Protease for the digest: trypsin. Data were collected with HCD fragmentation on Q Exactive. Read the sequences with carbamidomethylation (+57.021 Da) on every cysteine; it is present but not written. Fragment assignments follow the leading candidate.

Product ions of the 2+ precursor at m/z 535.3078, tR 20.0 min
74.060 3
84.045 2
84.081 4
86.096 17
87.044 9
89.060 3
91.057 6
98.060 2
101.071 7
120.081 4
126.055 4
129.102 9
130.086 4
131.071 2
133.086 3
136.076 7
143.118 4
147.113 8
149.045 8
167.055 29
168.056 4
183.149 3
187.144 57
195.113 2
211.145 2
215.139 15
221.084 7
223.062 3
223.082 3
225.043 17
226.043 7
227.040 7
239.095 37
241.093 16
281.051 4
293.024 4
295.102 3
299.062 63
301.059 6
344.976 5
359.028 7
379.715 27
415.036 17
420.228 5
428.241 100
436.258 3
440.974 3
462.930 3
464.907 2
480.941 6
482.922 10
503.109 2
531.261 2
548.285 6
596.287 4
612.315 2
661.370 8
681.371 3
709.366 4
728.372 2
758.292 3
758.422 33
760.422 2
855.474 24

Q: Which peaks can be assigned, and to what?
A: 74.060 a1 | 84.045 imm. Q-NH3 | 84.081 imm. K-NH3 | 86.096 imm. L/I | 101.071 imm. Q | 129.102 y1-H2O | 130.086 y1-NH3 | 147.113 y1 | 183.149 LP-CO internal | 187.144 a2 | 195.113 PP internal | 211.145 LP internal | 215.139 b2 | 379.715 y6 2+ | 420.228 y3 | 428.241 y7 2+ | 436.258 PPIQ internal | 531.261 y4-NH3 | 548.285 y4 | 596.287 PPIQC internal | 612.315 PIQCL internal | 661.370 y5 | 709.366 PPIQCL internal | 758.422 y6 | 855.474 y7

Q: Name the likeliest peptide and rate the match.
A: TLPPIQCLK [very high, 99%]

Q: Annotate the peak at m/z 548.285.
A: The peak at m/z 548.285 belongs to y4, i.e. the last 4 residues (QCLK), charge 1+.

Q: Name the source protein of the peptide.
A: (thale cress) hypothetical protein (AXX17_At5g14140, A0A178ULF7, Arabidopsis thaliana), residues 411 to 419; it is shared, with other genes numbering 1.

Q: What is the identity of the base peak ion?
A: The m/z 428.241 peak is y7 2+, meaning the last 7 residues (PPIQCLK), charge 2+.